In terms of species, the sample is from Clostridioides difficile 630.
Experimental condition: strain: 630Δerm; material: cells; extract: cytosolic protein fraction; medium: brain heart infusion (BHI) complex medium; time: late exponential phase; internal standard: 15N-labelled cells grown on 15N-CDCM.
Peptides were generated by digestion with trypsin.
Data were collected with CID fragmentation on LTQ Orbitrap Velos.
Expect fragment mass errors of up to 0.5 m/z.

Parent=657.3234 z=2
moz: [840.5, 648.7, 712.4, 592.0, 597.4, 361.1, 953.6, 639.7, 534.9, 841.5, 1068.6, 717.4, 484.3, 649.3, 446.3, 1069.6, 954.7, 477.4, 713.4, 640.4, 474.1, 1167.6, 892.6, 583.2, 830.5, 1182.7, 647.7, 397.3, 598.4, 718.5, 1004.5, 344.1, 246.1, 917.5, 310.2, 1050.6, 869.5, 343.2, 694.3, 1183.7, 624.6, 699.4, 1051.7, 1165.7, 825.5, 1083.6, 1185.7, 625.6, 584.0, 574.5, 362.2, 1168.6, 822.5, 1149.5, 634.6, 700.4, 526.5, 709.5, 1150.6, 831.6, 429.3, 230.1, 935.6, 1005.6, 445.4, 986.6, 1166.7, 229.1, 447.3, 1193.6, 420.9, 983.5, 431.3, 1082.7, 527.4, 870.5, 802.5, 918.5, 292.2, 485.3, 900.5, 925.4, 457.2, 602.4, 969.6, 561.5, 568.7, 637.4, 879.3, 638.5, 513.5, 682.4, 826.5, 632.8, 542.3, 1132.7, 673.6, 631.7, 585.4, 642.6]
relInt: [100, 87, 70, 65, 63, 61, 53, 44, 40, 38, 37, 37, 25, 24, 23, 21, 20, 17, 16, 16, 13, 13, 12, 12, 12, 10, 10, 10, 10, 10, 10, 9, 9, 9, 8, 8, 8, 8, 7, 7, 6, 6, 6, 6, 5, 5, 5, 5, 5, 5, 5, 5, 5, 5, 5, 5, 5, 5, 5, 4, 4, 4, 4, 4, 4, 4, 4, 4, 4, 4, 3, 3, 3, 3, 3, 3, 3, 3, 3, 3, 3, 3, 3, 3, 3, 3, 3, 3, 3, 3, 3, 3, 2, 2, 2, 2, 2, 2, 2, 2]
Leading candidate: MNDIKDLSSYK
Probability: 0.99
Mods: none | Backbone bonds with an ion: 10 of 10
Peak annotations: 310.2 y2 | 397.3 y3 | 484.3 y4 | 597.4 y5 | 712.4 y6 | 840.5 y7 | 953.6 y8 | 477.4 y8++ | 1068.6 y9 | 534.9 y9++ | 1182.7 y10 | 592.0 y10++ | 246.1 b2 | 361.1 b3 | 474.1 b4 | 602.4 b5 | 717.4 b6 | 830.5 b7 | 917.5 b8 | 1004.5 b9 | 1167.6 b10 | 292.2 y2-H2O | 694.3 y6-H2O | 822.5 y7-H2O | 935.6 y8-H2O | 1050.6 y9-H2O | 229.1 b2-NH3 | 343.2 b3-H2O | 344.1 b3-NH3 | 457.2 b4-NH3 | 585.4 b5-NH3 | 699.4 b6-H2O | 900.5 b8-NH3 | 986.6 b9-H2O | 446.3 a4 | 802.5 a7 | 648.7 precursor-H2O++ | 362.2 b3 13C | 485.3 y4 13C | 598.4 y5 13C | 713.4 y6 13C | 718.5 b6 13C | 831.6 b7 13C | 841.5 y7 13C | 918.5 b8 13C | 954.7 y8 13C | 1005.6 b9 13C | 1051.7 y9-H2O 13C | 1069.6 y9 13C | 1168.6 b10 13C | 1183.7 y10 13C